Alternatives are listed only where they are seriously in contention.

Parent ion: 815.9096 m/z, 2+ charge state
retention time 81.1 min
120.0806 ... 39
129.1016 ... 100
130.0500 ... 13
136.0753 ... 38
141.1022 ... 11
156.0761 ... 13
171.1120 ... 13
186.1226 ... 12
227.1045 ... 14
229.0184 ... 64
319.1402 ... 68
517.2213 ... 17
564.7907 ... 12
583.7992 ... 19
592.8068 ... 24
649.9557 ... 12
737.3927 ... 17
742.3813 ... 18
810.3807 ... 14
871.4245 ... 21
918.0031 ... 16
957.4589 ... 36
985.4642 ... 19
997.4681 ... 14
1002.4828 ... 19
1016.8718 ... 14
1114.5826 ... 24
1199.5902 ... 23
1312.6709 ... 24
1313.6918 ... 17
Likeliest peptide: KGSDEPPVFLEIHY (90%)
Formula: C76H111N17O23; Monoisotopic mass: 1629.8039 Da; Precursor error: +0.5 ppm; Explained intensity: 40%; Bonds covered: 6 of 13; Organism: Homo sapiens; Residues whose order the peaks leave open: K1-G2, S3-E5, P6-V8, L10-E11, H13-Y14
Peak annotations: 120.0806 -> immonium F, 136.0753 -> immonium Y, 186.1226 -> b(2), 319.1402 -> y(2), 517.2213 -> b(5), 810.3807 -> b(8), 957.4589 -> b(9), 1114.5826 -> y(9), 1199.5902 -> b(11), 1312.6709 -> b(12)

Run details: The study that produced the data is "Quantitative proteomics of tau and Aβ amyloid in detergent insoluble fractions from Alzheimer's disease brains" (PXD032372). Organism of origin: Homo sapiens. Sample conditions: material: frontal cortex; clinical group: Alzheimer's disease. Peptides were produced with Lys-N as the protease. Precursors were fragmented using HCD; instrument: Orbitrap Eclipse.